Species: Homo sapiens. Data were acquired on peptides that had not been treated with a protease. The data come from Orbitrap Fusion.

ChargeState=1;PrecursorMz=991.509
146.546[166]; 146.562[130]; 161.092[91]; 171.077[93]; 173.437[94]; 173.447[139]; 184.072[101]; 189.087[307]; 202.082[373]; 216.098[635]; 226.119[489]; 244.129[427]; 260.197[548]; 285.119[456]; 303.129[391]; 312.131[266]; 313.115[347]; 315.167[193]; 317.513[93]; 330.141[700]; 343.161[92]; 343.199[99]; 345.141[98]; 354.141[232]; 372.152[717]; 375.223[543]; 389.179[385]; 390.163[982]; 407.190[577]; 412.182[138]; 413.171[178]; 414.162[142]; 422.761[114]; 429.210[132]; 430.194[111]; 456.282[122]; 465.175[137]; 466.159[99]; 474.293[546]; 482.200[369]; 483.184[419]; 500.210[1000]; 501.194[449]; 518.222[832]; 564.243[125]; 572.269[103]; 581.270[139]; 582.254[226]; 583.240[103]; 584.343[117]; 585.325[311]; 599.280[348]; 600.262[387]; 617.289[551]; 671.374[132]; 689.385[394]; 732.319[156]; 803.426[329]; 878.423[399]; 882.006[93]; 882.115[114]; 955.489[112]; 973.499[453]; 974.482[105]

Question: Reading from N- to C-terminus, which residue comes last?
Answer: Residue: leucine or isoleucine (L/I).

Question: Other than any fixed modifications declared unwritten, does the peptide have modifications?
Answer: No, none.

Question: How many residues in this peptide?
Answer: Residues: 9.

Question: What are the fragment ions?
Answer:
- 161.092: a2
- 184.072: int. NS-H2O
- 189.087: b2
- 202.082: int. NS
- 216.098: int. TN
- 244.129: int. DK
- 260.197: y2
- 303.129: b3
- 312.131: int. NSQ-H2O
- 315.167: int. SQV
- 330.141: int. NSQ
- 343.161: int. QVD
- 343.199: int. VDK
- 372.152: b4-H2O
- 375.223: y3
- 390.163: b4
- 429.210: int. NSQV
- 430.194: int. SQVD
- 456.282: y4-H2O
- 474.293: y4
- 500.210: b5-H2O
- 501.194: b5-NH3
- 518.222: b5
- 584.343: y5-H2O
- 585.325: y5-NH3
- 599.280: b6-H2O
- 600.262: b6-NH3
- 617.289: b6
- 671.374: y6-H2O
- 689.385: y6
- 732.319: b7
- 803.426: y7
- 973.499: precursor-H2O
- 974.482: precursor-NH3

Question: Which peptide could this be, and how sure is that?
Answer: STNSQVDKL - secure, 99%

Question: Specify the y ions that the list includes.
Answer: y2, y3, y4, y6 and y7.

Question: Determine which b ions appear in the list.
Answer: b2, b3, b4, b5, b6 and b7.